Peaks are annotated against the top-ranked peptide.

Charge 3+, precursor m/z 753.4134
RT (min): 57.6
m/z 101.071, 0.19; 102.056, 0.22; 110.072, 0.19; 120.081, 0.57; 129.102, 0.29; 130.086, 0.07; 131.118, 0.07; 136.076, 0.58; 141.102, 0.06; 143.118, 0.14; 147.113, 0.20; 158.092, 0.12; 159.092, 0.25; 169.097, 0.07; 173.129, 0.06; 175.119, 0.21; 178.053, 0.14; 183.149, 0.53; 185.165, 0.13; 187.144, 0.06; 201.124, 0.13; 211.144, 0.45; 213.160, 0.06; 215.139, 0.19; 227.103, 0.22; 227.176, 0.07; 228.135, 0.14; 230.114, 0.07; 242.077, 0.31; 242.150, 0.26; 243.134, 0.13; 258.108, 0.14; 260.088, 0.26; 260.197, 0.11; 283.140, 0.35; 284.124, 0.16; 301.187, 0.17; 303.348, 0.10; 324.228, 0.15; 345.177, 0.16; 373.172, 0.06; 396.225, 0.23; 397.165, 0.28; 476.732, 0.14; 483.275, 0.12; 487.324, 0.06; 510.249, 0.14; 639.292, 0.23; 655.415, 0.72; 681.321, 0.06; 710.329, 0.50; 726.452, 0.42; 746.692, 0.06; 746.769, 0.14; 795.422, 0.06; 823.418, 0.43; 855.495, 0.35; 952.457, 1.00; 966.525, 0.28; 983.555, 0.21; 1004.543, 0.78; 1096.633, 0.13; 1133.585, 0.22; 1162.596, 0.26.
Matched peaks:
101.071 Imm-Q
102.056 Imm-E
110.072 Imm-H
129.102 y1-H2O
130.086 y1-NH3
141.102 int. AP-CO
147.113 y1
169.097 int. AP
183.149 int. PL-CO
187.144 y3++
211.144 int. PL
215.139 int. LE-CO
227.103 int. EP
227.176 int. LL
228.135 int. NI
230.114 int. QE-CO
242.150 int. LQ
243.134 int. LE
258.108 int. QE
260.197 y2
283.140 int. PAN
324.228 int. PLL
396.225 int. PANI
397.165 b3
476.732 b8++
483.275 y9-H2O++
487.324 y4
510.249 b4
639.292 b5
655.415 y6
710.329 b6
726.452 y7
795.422 a7
823.418 b7
855.495 y8
952.457 b8
966.525 y9-NH3
983.555 y9
1096.633 y10
1162.596 b10
Top hit: C(cam)VHLEALEPLLQEAPANILK [0.99]
Mods: carbamidomethylation on C1
Precursor mass error: +1.9 ppm
Intensity explained: 66%
Cleavages seen: 15 of 19
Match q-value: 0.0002
Order not shown by the fragments: C1-H3, P9-L10, P15-A16

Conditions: The sample material stems from Macrostomum lignano. Recorded for this sample: strain: DV1; material: tail tissue; extract: deglycosylated. For digestion, trypsin was used. How were the spectra acquired? On Q Exactive, using HCD.